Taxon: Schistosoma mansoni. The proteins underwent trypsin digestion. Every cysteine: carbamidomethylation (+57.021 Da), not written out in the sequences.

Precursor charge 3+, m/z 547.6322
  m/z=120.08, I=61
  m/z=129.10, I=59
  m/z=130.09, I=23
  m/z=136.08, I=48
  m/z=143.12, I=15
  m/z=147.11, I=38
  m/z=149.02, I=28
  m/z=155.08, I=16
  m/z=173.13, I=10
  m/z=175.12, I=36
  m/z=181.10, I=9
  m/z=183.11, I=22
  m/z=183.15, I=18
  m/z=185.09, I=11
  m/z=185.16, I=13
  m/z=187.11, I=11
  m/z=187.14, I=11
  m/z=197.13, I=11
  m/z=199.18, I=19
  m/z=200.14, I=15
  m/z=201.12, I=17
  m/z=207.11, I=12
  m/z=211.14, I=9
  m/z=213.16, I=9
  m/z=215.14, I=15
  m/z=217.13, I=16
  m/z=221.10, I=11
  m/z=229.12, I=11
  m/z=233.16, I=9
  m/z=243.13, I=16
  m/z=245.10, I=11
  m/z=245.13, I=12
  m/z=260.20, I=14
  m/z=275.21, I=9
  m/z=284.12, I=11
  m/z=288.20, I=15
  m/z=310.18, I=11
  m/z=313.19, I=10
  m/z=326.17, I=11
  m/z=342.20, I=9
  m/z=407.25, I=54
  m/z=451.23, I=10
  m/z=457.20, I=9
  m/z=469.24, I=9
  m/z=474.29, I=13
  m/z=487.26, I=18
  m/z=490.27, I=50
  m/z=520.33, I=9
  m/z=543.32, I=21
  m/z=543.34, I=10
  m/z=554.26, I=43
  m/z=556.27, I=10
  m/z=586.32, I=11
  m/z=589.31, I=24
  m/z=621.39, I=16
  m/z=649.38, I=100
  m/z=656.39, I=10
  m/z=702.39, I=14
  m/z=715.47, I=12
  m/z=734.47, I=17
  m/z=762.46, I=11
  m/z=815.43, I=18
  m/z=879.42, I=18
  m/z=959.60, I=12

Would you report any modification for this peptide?
Yes, record oxidation on M11.

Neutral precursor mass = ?
1639.875 Da. Working: subtract the proton mass 1.00728 from the m/z, then multiply by 3.

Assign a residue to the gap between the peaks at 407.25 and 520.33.
gap=113.08; residue=leucine or isoleucine (L/I); residue mass=113.08

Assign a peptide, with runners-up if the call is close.
RLHIEIPIDPM[Oxidation]YK
Posterior probability: 0.99
Not ruled out: -

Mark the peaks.
y1-H2O = 129.10, y1-NH3 = 130.09, imm Y = 136.08, y1 = 147.11, y2 = 310.18, internal PID = 326.17, b3 = 407.25, y4-CH4SO = 490.27, b4 = 520.33, y4 = 554.26, a5 = 621.39, b5 = 649.38, a6 = 734.47, b6 = 762.46, y7-CH4SO = 815.43, y7 = 879.42

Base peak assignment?
Ion: b5. m/z: 649.38. Corresponds to the first 5 residues (RLHIE), charge 1+.

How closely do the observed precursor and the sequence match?
Theoretical m/z = 547.6325, thus error = -0.5 ppm.

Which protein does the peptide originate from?
SHSP domain-containing protein (A0A5K4F2Q3), residues 269 to 281.

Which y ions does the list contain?
y1, y2, y4 and y7.